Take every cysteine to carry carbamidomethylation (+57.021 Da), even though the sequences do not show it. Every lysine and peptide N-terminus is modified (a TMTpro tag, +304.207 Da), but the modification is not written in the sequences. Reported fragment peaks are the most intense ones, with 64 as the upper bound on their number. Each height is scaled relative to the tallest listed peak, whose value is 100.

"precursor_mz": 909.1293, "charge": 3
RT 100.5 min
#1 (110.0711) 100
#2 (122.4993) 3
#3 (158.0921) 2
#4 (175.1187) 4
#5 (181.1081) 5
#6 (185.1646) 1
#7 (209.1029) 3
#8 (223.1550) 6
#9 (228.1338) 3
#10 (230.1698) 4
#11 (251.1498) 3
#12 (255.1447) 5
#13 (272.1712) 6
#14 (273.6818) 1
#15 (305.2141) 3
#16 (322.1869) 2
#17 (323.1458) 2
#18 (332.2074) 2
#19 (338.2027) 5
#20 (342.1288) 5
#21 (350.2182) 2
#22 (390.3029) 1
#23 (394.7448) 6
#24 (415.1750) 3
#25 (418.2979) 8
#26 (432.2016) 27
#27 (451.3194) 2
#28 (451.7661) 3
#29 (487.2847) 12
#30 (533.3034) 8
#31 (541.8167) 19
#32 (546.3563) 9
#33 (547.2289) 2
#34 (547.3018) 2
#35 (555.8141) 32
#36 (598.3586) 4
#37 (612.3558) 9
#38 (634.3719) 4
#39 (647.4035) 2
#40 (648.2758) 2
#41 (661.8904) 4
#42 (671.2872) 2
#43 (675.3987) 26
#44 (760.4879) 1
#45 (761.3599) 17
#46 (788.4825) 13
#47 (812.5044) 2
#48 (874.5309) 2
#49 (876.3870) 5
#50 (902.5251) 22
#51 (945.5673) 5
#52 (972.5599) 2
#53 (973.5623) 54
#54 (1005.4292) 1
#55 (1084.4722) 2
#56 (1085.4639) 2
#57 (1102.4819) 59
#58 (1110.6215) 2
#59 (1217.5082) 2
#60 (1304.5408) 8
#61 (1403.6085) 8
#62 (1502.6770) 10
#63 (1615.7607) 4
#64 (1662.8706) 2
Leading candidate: LQELNAHIVVSDPEDITDCPR - confident
Modified residues: only the fixed ones; Calculated mass: 2724.3713 Da; Error: -1.9 ppm; Share of listed intensity explained: 86%; Backbone bonds with an ion: 20 of 20; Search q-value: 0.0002; Species: Homo sapiens; Residues the ladder does not order: none
Marked peaks:
175.12	y(1)
272.17	y(2)
432.20	y(3)
547.23	y(4)
648.28	y(5)
761.36	y(6)
876.39	y(7)
1005.43	y(8)
1102.48	y(9)
1217.51	y(10)
1304.54	y(11)
1403.61	y(12)
1502.68	y(13)
1615.76	y(14)
418.30	b(1)
546.36	b(2)
675.40	b(3)
788.48	b(4)
902.53	b(5)
973.56	b(6)
1110.62	b(7)
555.81	b(7)^2
612.36	b(8)^2
661.89	b(9)^2
158.09	y(1)-NH3
255.14	y(2)-NH3
415.18	y(3)-NH3
1084.47	y(9)-H2O
1085.46	y(9)-NH3
547.30	b(7)-NH3^2
390.30	a(1)
647.40	a(3)
760.49	a(4)
874.53	a(5)
945.57	a(6)
181.11	internal-AH-CO
209.10	internal-AH
223.16	internal-HI-CO
228.13	internal-LN
251.15	internal-HI
322.19	internal-AHI
323.15	internal-NAH
342.13	internal-DPE
350.22	internal-HIV
671.29	internal-PEDITD
110.07	Imm-H
305.21	whole tag

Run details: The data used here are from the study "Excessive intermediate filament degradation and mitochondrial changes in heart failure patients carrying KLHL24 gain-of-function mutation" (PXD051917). The sample originates from Homo sapiens. Proteolytic enzyme: trypsin. Recorded with HCD fragmentation (instrument: Orbitrap Exploris 480).